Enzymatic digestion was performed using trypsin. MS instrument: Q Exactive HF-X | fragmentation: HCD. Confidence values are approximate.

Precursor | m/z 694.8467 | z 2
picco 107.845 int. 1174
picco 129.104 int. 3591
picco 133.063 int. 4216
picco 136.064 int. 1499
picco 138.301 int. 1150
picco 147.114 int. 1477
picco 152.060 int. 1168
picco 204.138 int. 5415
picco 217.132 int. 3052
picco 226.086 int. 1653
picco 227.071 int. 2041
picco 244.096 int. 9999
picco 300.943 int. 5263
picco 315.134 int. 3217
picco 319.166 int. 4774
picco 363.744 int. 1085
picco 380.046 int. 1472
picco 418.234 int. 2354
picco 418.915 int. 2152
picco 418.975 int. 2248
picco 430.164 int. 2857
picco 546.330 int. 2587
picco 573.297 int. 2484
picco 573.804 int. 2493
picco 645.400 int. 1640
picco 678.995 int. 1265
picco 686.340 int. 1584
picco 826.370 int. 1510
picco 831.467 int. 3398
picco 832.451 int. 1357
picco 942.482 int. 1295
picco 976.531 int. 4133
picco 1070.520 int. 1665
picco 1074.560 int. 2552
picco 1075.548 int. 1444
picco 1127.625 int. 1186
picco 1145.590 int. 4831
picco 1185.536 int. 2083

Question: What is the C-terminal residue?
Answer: K, that is, lysine.

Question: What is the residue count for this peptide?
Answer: 13 amino acid residues.

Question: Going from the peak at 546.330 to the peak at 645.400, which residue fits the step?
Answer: The gap is 99.070, which matches valine (V), residue mass 99.068.

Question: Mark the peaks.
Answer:
129.104 y1-H2O
147.114 y1
204.138 y2
226.086 b2-H2O
227.071 b2-NH3
244.096 b2
315.134 b3
319.166 y3
418.234 y4
430.164 b4
546.330 y5
573.297 y11^2+
573.804 y11^2+ isotope
645.400 y6
686.340 precursor-NH3^2+
831.467 y8
1070.520 b10
1074.560 y10
1145.590 y11
1185.536 b11

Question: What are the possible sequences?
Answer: DQADQGEVKVDGK
Posterior probability: 99%